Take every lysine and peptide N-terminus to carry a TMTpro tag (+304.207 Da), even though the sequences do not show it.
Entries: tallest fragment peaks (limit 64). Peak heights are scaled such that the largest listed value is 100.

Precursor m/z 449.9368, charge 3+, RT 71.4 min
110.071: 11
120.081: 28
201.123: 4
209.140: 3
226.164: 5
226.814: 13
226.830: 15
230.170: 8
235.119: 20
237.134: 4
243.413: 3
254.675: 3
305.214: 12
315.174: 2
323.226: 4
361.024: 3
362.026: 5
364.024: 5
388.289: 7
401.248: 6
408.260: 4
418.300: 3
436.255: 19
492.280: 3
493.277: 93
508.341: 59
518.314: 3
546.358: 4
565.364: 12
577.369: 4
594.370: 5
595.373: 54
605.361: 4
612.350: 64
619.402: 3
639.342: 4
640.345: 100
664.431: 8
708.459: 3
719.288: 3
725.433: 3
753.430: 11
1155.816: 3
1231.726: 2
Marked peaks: immonium F = 120.081, int(LS) = 201.123, y1²⁺ = 226.164, y2²⁺ = 254.675, cleaved tag = 305.214, a1 = 408.260, b1 = 436.255, b2 = 493.277, y2 = 508.341, y3-H2O = 577.369, y3 = 595.373, a3 = 612.350, b3 = 640.345, y4 = 708.459, a4 = 725.433, b4 = 753.430
Candidates:
- MGFLSGK	confident, 99%
Modified residues: only the fixed ones; Elemental formula: C49[13C]14H104N10[15N]4O15S; Monoisotopic mass: 1346.7877 Da; Mass error: +0.6 ppm; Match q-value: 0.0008; Order not shown by the fragments: none

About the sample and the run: The protease here was trypsin. Instrument | Orbitrap Fusion Lumos.